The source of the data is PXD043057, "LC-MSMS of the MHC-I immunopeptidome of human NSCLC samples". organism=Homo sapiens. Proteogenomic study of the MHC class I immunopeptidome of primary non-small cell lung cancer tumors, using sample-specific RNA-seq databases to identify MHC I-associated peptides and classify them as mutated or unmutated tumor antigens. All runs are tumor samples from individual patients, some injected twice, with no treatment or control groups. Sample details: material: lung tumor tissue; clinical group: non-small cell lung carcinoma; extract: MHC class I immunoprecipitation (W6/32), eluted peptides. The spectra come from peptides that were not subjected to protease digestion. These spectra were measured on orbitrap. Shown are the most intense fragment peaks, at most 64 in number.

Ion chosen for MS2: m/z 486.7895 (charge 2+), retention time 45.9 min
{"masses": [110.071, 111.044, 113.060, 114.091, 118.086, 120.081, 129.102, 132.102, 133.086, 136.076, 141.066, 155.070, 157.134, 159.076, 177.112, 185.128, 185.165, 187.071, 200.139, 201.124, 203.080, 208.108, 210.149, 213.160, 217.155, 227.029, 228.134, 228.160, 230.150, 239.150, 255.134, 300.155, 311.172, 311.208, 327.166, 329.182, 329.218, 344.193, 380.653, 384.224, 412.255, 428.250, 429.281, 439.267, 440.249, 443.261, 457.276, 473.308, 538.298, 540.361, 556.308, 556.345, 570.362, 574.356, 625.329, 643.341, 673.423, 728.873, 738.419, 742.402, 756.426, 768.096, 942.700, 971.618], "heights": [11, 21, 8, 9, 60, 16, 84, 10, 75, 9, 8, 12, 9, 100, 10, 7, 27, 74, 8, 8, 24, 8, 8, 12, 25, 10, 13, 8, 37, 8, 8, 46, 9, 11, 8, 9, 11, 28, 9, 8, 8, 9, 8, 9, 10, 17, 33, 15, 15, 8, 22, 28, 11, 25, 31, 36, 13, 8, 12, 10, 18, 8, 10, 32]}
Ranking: {"DALKQSLVV": "secure, 99%"}
Modified residues: none
Chemical formula: C43H77N11O14
Theoretical neutral mass: 971.5651 Da
Matched intensity: 43%
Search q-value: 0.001
Order not fixed by the main ion series: none
Peak assignments:
y1	118.086
a2	159.076
b2	187.071
y2	217.155
b3	300.155
internal QSL-H2O	311.172
internal QSL	329.182
internal KQS	344.193
b4	428.250
y8²⁺	429.281
internal LKQS	457.276
b5-H2O	538.298
b5	556.308
b6-H2O	625.329
b6	643.341
y6	673.423
b7-H2O	738.419
b7	756.426